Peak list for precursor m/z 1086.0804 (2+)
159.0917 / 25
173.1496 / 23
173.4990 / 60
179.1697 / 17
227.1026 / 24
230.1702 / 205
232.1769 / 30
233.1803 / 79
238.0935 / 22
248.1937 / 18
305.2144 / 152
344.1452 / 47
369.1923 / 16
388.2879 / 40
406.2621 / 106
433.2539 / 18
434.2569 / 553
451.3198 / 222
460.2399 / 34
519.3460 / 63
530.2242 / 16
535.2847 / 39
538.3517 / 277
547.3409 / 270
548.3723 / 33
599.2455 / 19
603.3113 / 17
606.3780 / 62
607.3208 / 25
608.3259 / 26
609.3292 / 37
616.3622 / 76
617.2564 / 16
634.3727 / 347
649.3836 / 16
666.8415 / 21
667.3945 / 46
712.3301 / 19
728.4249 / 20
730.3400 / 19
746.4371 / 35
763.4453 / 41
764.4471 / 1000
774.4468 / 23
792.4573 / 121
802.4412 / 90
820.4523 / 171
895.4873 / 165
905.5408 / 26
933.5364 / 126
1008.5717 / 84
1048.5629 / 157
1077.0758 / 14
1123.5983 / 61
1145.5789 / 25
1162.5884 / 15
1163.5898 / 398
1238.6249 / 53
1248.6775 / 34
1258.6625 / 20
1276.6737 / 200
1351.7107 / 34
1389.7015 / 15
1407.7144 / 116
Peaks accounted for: [(451.3198, "y1 +K[+304.2071]"), (538.3517, "y2 +S"), (667.3945, "y3 +E"), (764.4471, "y4 +P"), (895.4873, "y5 +M"), (1008.5717, "y6 +L"), (1123.5983, "y7 +D"), (1238.6249, "y8 +D"), (1351.7107, "y9 +L"), (434.2569, "b1 +[+304.2071]-E"), (547.3409, "b2 +L"), (634.3727, "b3 +S"), (820.4523, "b4 +W"), (933.5364, "b5 +L"), (1048.5629, "b6 +D"), (1163.5898, "b7 +D"), (1276.6737, "b8 +L"), (1407.7144, "b9 +M"), (649.3836, "y3-H2O"), (746.4371, "y4-H2O"), (616.3622, "b3-H2O"), (802.4412, "b4-H2O"), (1145.5789, "b7-H2O"), (1258.6625, "b8-H2O"), (1389.7015, "b9-H2O"), (406.2621, "a1"), (519.3460, "a2"), (606.3780, "a3"), (792.4573, "a4"), (905.5408, "a5"), (1248.6775, "a8"), (1077.0758, "prec-H2O²⁺"), (227.1026, "internal-PE"), (344.1452, "internal-LDD"), (530.2242, "internal-WLDD"), (159.0917, "Imm-W"), (305.2144, "tag ion")]
Top hit: [+304.2071]-ELSWLDDLMPESK[+304.2071]
ID confidence: 99%
Next best: nothing close
Intensity explained: 85%
Precursor neutral mass: 2170.146 Da

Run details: The sample derives from Rattus norvegicus. Proteins were digested with trypsin. The instrument in this experiment was Orbitrap Fusion; ions were fragmented by HCD.